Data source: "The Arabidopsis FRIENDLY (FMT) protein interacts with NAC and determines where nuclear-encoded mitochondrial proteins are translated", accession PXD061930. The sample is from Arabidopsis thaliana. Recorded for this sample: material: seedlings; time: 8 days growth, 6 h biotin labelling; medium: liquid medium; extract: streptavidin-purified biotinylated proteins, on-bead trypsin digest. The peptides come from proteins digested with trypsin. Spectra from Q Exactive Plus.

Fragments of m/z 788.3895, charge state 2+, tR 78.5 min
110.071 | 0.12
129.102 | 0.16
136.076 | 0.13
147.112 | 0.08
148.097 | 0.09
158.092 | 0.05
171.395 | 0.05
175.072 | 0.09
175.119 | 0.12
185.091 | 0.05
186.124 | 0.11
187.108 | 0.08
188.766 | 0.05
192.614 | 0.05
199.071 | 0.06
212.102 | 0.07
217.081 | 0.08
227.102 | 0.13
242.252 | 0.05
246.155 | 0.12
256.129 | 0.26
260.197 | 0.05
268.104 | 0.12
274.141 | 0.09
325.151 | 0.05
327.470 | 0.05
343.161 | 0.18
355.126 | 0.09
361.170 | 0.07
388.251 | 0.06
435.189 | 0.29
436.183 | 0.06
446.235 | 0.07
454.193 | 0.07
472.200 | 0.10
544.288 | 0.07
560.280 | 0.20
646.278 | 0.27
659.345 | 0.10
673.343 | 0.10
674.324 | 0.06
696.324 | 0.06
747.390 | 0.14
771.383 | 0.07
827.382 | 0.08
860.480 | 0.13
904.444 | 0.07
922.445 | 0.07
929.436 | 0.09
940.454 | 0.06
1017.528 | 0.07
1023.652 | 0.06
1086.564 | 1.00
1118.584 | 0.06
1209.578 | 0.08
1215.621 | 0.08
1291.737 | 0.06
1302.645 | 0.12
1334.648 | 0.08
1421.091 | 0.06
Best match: SSVSEPELTEEQLK [near certain]
Mods: none | Calculated mass: 1574.7675 Da | Error: -2.0 ppm | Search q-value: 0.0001 | Precursor neutral mass: 1574.764 Da | Residues the ladder does not order: P6-E7, T9-E11
Explained peaks: 129.10 = y1-18, 147.11 = y1, 175.07 = b2, 256.13 = b3-18, 260.20 = y2, 274.14 = b3, 343.16 = b4-18, 361.17 = b4, 388.25 = y3, 472.20 = b5-18, 747.39 = y6, 860.48 = y7, 1086.56 = y9, 1215.62 = y10, 1302.65 = y11